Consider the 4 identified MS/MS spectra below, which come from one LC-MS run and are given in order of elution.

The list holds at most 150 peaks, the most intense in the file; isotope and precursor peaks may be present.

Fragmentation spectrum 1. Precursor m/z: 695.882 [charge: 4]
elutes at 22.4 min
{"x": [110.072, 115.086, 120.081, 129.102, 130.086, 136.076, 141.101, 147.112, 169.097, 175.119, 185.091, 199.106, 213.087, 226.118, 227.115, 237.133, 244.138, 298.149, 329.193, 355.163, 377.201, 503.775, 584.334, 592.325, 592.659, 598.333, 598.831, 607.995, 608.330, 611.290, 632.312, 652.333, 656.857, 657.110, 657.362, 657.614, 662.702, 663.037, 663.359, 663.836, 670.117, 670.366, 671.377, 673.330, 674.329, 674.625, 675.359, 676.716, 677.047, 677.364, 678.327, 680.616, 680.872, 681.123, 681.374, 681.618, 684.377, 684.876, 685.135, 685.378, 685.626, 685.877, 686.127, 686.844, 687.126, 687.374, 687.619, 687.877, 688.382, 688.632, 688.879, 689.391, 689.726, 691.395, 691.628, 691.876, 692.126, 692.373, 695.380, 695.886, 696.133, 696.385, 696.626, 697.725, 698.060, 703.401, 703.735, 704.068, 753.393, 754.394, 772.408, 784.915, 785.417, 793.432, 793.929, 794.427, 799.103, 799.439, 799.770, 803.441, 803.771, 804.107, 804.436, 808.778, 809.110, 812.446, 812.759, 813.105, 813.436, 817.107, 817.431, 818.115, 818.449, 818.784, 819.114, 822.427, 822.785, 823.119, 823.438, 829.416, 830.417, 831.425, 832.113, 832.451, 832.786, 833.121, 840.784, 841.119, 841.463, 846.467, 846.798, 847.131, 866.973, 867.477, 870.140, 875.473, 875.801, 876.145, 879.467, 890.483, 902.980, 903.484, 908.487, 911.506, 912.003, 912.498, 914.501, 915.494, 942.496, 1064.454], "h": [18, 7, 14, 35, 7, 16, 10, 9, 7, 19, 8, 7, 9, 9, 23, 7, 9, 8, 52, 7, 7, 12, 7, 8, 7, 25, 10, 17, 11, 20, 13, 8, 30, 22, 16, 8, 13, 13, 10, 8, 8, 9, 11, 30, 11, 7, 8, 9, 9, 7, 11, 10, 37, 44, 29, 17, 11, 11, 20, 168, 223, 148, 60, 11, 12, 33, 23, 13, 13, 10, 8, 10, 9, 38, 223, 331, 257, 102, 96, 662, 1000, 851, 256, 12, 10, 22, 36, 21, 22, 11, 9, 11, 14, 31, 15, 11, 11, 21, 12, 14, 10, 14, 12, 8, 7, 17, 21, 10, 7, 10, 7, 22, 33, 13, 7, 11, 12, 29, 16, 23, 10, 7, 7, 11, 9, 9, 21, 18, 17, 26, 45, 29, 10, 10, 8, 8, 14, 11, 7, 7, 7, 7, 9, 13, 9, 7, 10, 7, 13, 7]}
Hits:
1. SRAAGTEVGLPRPAPSARPRPPTEGPR [90%]
Labelled peaks:
| m/z | ion |
|---|---|
| 696.133 | precursor^4+ isotope |
| 696.385 | precursor^4+ 2nd isotope |
| 695.886 | precursor^4+ |
| 691.876 | precursor-NH3^4+ isotope |
| 692.126 | precursor-NH3^4+ 2nd isotope |
| 691.628 | precursor-NH3^4+ |
| 692.373 | precursor-NH3^4+ 3rd isotope |
| 329.193 | y3 |
| 846.798 | y25^3+ isotope |
| 703.735 | y20^3+ isotope |
| 818.449 | b24^3+ isotope |
| 793.432 | y15^2+ |
| 673.330 | b7 |
| 847.131 | y25^3+ 2nd isotope |
| 823.119 | y24^3+ isotope |
| 846.467 | y25^3+ |
| 598.333 | b12^2+ |
| 227.115 | b2-NH3 |
| 829.416 | b9 |
| 818.115 | b24^3+ |
| 703.401 | y20^3+ |
| 753.393 | y7 |
| 799.439 | y23^3+ isotope |
| 704.068 | y20^3+ 2nd isotope |
| 175.119 | y1 |
| 793.929 | y15^2+ isotope |
| 785.417 | y15-NH3^2+ isotope |
| 911.506 | y17-NH3^2+ |
| 942.496 | b10 |
| 818.784 | b24^3+ 2nd isotope |
| 799.770 | y23^3+ 2nd isotope |
| 822.785 | y24^3+ |
| 503.775 | y9^2+ |
| 794.427 | y15^2+ 2nd isotope |
| 784.915 | y15-NH3^2+ |
| 799.103 | y23^3+ |
| 674.329 | b7 isotope |
| 754.394 | y7 isotope |
| 914.501 | a10 |
| 830.417 | b9 isotope |
| 598.831 | b12^2+ isotope |
| 670.366 | y19^3+ |
| 677.047 | b20^3+ isotope |
| 244.138 | b2 |
| 912.003 | y17-NH3^2+ isotope |
| 676.716 | b20^3+ |
| 772.408 | b8 |
| 298.149 | b3-NH3 |
| 592.325 | b18^3+ |
| 377.201 | y7^2+ |
| 819.114 | b24^3+ 3rd isotope |
| 592.659 | b18^3+ isotope |
| 831.425 | b9 2nd isotope |
| 912.498 | y17-NH3^2+ 2nd isotope |
| 879.467 | b18-NH3^2+ |

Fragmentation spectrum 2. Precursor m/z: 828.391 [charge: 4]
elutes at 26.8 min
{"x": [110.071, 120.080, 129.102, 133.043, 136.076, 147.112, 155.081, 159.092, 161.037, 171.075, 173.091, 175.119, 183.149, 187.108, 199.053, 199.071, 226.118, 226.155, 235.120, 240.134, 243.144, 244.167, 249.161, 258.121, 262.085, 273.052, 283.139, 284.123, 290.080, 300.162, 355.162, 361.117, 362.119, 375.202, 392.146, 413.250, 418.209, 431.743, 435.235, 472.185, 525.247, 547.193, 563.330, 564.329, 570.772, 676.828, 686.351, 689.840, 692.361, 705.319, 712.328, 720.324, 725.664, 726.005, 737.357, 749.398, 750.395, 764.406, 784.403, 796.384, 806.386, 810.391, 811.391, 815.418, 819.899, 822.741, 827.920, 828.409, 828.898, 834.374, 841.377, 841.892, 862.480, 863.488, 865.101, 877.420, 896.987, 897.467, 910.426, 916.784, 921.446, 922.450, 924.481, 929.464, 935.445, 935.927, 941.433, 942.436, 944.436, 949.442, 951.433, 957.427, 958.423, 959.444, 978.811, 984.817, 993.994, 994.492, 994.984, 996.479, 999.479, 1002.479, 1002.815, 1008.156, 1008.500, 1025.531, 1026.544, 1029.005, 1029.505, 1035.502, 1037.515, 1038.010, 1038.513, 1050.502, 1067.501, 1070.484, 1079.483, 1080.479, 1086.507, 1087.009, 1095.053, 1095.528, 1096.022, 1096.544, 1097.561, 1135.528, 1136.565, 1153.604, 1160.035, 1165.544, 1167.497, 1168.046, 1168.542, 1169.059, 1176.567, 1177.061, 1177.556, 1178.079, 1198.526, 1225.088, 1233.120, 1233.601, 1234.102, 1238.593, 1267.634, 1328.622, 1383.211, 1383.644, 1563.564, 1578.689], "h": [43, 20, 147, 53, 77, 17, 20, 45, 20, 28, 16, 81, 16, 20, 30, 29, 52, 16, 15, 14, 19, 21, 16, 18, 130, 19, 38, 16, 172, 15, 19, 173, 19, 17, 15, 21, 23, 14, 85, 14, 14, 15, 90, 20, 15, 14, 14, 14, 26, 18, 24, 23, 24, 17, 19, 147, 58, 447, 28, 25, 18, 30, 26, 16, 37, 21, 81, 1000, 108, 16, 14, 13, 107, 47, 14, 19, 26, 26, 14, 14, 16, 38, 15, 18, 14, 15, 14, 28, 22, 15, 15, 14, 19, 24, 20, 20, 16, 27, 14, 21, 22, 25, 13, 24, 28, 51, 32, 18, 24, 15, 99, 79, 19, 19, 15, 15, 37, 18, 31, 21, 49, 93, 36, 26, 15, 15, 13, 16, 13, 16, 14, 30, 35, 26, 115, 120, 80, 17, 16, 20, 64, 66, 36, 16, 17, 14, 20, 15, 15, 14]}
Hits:
1. C[Carbamidomethyl]EAWGNKLYDSSNRPHQNQYLGEKPYR [99%]
Labelled peaks:
| m/z | ion |
|---|---|
| 361.117 | b3 |
| 290.080 | b2 |
| 749.398 | y6 |
| 262.085 | a2 |
| 1177.061 | y19^2+ isotope |
| 1176.567 | y19^2+ |
| 862.480 | y7 |
| 1037.515 | y17^2+ |
| 563.330 | y4 |
| 435.235 | y3 |
| 175.119 | y1 |
| 1177.556 | y19^2+ 2nd isotope |
| 1038.010 | y17^2+ isotope |
| 136.076 | imm Y |
| 1233.120 | y20^2+ |
| 750.395 | y6 isotope |
| 133.043 | a1 |
| 1025.531 | y8 |
| 863.488 | y7 isotope |
| 159.092 | imm W |
| 110.071 | imm H |
| 1079.483 | b18^2+ |
| 1168.542 | y19-NH3^2+ isotope |
| 1086.507 | y18-NH3^2+ |
| 1168.046 | y19-NH3^2+ |
| 994.492 | y16^2+ isotope |
| 692.361 | y5 |
| 959.444 | b8 |
| 1029.505 | y17-NH3^2+ isotope |
| 418.209 | y3-NH3 |
| 1087.009 | y18-NH3^2+ isotope |
| 413.250 | internal GNKL |
| 564.329 | y4 isotope |
| 362.119 | b3 isotope |
| 243.144 | internal NK |
| 958.423 | b16^2+ |
| 1038.513 | y17^2+ 2nd isotope |
| 1029.005 | y17-NH3^2+ |
| 258.121 | internal AW |
| 375.202 | y6^2+ |
| 1267.634 | y10 |
| 993.994 | y16^2+ |
| 1153.604 | y9 |
| 815.418 | y13^2+ |
| 226.155 | internal KP |
| 949.442 | b16-H2O^2+ |
| 547.193 | b4 |
| 1070.484 | b18-H2O^2+ |
| 235.120 | internal PH |
| 941.433 | b8-H2O |
| 431.743 | y7^2+ |
| 689.840 | y11-NH3^2+ |
| 841.377 | b14^2+ |
| 865.101 | y21^3+ |
| 1136.565 | y9-NH3 |

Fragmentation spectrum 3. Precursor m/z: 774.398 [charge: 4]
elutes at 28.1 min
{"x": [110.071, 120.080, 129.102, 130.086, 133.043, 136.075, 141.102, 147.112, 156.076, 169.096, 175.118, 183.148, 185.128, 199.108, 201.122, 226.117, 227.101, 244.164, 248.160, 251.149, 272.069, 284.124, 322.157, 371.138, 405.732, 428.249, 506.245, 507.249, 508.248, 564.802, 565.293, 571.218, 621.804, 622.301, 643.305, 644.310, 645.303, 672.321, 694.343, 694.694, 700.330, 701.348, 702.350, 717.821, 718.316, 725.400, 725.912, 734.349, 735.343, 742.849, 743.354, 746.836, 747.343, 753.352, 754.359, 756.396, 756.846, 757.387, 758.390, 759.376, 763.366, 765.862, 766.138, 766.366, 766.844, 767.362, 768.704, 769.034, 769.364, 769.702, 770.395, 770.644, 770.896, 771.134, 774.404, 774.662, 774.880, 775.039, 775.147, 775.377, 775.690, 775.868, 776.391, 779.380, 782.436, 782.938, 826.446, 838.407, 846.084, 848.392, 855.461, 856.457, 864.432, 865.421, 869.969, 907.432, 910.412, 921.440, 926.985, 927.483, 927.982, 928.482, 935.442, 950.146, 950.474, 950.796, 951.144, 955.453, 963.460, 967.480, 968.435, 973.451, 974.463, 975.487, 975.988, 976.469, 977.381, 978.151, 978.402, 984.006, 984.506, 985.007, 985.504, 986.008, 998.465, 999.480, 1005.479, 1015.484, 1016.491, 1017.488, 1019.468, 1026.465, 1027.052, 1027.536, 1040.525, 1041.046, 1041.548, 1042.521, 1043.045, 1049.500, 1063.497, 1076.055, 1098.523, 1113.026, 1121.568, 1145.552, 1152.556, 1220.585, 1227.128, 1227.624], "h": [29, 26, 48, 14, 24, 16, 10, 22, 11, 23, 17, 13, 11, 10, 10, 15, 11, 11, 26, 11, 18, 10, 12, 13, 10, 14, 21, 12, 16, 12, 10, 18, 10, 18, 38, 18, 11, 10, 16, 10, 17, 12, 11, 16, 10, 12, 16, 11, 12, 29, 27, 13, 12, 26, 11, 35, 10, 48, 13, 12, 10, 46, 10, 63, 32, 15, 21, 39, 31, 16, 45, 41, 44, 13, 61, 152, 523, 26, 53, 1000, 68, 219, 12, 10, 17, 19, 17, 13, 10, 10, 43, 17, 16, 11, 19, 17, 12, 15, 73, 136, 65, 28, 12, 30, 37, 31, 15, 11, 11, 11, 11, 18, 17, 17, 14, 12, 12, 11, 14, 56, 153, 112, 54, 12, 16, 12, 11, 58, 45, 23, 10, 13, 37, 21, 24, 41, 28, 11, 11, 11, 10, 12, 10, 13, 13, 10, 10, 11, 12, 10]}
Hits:
1. LASLARQTRPQNINSSDNIC[Carbamidomethyl]VLHEETK [90%]
Labelled peaks:
| m/z | ion |
|---|---|
| 927.483 | b17^2+ isotope |
| 926.985 | b17^2+ |
| 927.982 | b17^2+ 2nd isotope |
| 766.366 | y13^2+ |
| 1015.484 | y8 |
| 984.006 | b18^2+ |
| 129.102 | y1-H2O |
| 1016.491 | y8 isotope |
| 855.461 | y7 |
| 643.305 | y5 |
| 756.396 | y6 |
| 110.071 | imm H |
| 928.482 | b17^2+ 3rd isotope |
| 248.160 | y2 |
| 133.043 | imm C(cam) |
| 1017.488 | y8 2nd isotope |
| 147.112 | y1 |
| 506.245 | y4 |
| 782.938 | b14^2+ isotope |
| 644.310 | y5 isotope |
| 975.487 | b18-NH3^2+ |
| 856.457 | y7 isotope |
| 782.436 | b14^2+ |
| 508.248 | y8^2+ |
| 998.465 | y8-NH3 |
| 130.086 | y1-NH3 |
| 975.988 | b18-NH3^2+ isotope |
| 507.249 | y4 isotope |
| 322.157 | y5^2+ |
| 1049.500 | y18^2+ |
| 185.128 | b2 |
| 244.164 | a3 |
| 621.804 | y10^2+ |

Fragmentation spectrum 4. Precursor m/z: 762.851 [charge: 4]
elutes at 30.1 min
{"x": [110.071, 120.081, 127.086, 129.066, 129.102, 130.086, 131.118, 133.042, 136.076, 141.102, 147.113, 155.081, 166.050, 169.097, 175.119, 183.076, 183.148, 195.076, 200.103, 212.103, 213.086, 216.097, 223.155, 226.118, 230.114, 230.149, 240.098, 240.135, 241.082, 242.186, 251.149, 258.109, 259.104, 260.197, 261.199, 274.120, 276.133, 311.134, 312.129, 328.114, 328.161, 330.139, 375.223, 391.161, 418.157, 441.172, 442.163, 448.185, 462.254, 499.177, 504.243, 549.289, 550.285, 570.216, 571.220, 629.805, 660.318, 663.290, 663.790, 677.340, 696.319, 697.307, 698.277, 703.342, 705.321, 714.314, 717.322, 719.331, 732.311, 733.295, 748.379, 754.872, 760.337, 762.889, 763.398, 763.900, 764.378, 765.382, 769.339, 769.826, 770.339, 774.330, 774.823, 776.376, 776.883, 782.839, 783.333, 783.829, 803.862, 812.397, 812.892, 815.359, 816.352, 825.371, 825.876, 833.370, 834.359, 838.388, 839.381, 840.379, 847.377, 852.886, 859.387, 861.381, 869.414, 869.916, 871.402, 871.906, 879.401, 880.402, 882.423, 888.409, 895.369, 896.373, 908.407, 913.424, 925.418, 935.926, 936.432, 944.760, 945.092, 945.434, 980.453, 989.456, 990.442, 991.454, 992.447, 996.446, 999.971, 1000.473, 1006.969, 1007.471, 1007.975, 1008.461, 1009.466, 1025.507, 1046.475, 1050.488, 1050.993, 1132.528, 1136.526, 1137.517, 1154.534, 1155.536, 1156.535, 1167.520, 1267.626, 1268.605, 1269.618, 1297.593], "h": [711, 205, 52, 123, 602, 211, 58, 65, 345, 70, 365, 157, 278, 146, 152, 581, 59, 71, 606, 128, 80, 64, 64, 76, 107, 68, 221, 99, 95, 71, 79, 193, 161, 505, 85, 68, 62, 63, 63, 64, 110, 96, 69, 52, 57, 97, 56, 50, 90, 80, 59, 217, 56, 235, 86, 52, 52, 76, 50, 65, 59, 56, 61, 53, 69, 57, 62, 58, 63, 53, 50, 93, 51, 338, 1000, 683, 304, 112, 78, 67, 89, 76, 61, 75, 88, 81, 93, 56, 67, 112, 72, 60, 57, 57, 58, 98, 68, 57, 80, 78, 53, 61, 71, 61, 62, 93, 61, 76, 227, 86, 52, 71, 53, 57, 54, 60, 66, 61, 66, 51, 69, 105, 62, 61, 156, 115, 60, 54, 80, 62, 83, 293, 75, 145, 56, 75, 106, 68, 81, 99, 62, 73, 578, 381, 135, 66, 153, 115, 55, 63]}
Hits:
1. AQQESGNAYTKEYSSHIFQDSQSSDLK [99%]
Labelled peaks:
| m/z | ion |
|---|---|
| 110.071 | imm H |
| 200.103 | b2 |
| 129.102 | y1-H2O |
| 183.076 | b2-NH3 |
| 1154.534 | y10 |
| 260.197 | y2 |
| 1155.536 | y10 isotope |
| 147.113 | y1 |
| 136.076 | imm Y |
| 1007.471 | y9 |
| 879.401 | y8 |
| 240.098 | internal QE-H2O |
| 549.289 | y5 |
| 130.086 | y1-NH3 |
| 120.081 | imm F |
| 258.109 | internal QE |
| 259.104 | internal SGN |
| 990.442 | y9-NH3 |
| 1267.626 | y11 |
| 1156.535 | y10 2nd isotope |
| 991.454 | y9-NH3 isotope |
| 328.161 | b3 |
| 230.114 | internal QE-CO |
| 330.139 | internal SGNA |
| 462.254 | y4 |
| 770.339 | b14-H2O^2+ |
| 880.402 | y8 isotope |
| 261.199 | y2 isotope |
| 1050.993 | y18^2+ isotope |
| 999.971 | y17^2+ |
| 251.149 | internal HI |
| 871.906 | y15^2+ isotope |
| 1137.517 | y10-NH3 |
| 242.186 | y2-H2O |
| 375.223 | y3 |
| 230.149 | internal TK |
| 1050.488 | y18^2+ |
| 936.432 | y16^2+ isotope |
| 677.340 | y6 |
| 223.155 | internal HI-CO |
| 216.097 | internal SQ |
| 312.129 | internal SSH |
| 311.134 | b3-NH3 |
| 276.133 | internal FQ |
| 1136.526 | y10-H2O |
| 1000.473 | y17^2+ isotope |
| 698.277 | b7-NH3 |
| 871.402 | y15^2+ |
| 989.456 | y9-H2O |
| 935.926 | y16^2+ |
| 504.243 | y9^2+ |
| 418.157 | internal DSQS |
| 391.161 | internal FQD |
| 660.318 | y6-NH3 |

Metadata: Sample conditions: run type: standard. Fragmentation by HCD. Origin: chemical peptide synthesis.